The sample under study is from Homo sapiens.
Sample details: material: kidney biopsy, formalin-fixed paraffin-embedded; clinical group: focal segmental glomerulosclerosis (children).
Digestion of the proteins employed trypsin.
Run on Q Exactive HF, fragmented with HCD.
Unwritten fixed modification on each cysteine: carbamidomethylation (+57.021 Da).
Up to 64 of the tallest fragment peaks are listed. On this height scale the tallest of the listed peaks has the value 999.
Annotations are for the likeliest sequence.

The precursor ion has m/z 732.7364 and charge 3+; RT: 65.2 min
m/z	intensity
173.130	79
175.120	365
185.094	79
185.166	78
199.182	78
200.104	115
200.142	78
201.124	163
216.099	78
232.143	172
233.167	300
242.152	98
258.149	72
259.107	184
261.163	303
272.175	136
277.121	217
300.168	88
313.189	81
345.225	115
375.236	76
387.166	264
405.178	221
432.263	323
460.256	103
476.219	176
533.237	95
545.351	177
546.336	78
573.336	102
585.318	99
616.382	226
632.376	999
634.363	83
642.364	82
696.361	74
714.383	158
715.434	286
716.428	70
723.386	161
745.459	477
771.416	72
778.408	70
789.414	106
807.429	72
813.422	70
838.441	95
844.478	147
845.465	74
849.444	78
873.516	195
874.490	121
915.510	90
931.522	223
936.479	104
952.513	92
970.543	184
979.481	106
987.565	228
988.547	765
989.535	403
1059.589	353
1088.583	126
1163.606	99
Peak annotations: y1 at 175.120, y3 at 375.236, y4 at 432.263, y5 at 545.351, y6 at 632.376, y7 at 745.459, y8 at 873.516, y9 at 987.565, b2 at 261.163, b4 at 460.256, b5 at 573.336, b7 at 789.414, b8 at 936.479, y9-NH3 at 970.543, b6-H2O at 642.364, b7-H2O at 771.416, a2 at 233.167, int. LAQ at 313.189
Sequence: FLAQLSEFATTNQISLGSLR - almost certain, 99%
PTMs: none
Molecular formula: C98H158N26O31
Precursor mass error: +13.1 ppm
Bonds covered: 13 of 19
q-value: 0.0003
Stretches of unproven order: F1-L2, A3-Q4, S6-E7, A9-T11, S18-L19